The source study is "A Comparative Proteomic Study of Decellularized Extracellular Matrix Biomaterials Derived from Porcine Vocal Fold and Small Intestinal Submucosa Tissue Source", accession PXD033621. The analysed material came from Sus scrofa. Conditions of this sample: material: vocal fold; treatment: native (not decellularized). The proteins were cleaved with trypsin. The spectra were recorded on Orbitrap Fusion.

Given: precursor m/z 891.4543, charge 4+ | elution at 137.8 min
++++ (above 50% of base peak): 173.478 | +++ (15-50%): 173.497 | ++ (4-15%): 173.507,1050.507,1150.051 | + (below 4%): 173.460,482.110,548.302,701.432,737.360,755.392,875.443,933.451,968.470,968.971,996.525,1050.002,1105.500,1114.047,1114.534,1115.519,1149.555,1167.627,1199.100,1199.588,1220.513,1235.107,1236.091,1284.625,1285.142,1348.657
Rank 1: LDIGQDLIQVAVAQYADTVRPEFYFNTHPNK
Match probability: 0.90
Next best: none
Share of listed intensity explained: 16%
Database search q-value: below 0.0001
Observed mass: 3561.788 Da
Identified fragments: [(755.39, "b7"), (875.44, "y14^2"), (968.47, "y16^2"), (968.97, "y16^2+i"), (996.53, "b9"), (1050.00, "y17^2"), (1050.51, "y17^2+i"), (1105.50, "y18-NH3^2"), (1114.05, "y18^2"), (1149.56, "y19^2"), (1150.05, "y19^2+i"), (1199.10, "y20^2")]